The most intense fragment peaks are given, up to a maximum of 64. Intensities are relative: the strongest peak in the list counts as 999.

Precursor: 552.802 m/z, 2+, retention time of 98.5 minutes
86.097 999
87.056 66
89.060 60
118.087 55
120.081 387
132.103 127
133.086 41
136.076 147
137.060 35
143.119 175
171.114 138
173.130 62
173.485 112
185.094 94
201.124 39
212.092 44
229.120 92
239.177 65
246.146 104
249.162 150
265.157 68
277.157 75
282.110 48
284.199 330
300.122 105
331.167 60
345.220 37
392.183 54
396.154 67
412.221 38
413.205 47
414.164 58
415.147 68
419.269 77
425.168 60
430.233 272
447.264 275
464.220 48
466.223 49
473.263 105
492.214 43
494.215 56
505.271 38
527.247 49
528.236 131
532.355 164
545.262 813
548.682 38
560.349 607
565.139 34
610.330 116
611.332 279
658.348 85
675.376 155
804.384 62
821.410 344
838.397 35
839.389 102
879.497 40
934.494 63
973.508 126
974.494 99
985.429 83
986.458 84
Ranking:
1) GLIYIDPSNL: very high, 99%
Elemental formula: C51H81N11O16
Monoisotopic mass: 1103.5863 Da
Intensity explained: 71%
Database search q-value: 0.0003
Taxon: Homo sapiens
Observed mass: 1103.589 Da
Order taken from the database: G1-L2, P7-S8
Interpreted peaks: y1 at 132.103, y2 at 246.146, y4 at 430.233, y5 at 545.262, y6 at 658.348, y7 at 821.410, y8 at 934.494, b2 at 171.114, b3 at 284.199, b4 at 447.264, b5 at 560.349, b6 at 675.376, b9 at 973.508, y2-NH3 at 229.120, y4-H2O at 412.221, y4-NH3 at 413.205, y5-H2O at 527.247, y5-NH3 at 528.236, y7-NH3 at 804.384, a2 at 143.119, a4 at 419.269, a5 at 532.355, internal-PS at 185.094, internal-IY-CO at 249.162, internal-IY at 277.157, internal-DPS-H2O at 282.110, internal-DPS at 300.122, internal-YID at 392.183, internal-DPSN at 414.164, internal-IYID at 505.271, imm(L/I) at 86.097, imm(N) at 87.056, imm(Y) at 136.076

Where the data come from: Sample from Homo sapiens. There was no protease digestion in this experiment. Instrument for these spectra: Orbitrap Fusion.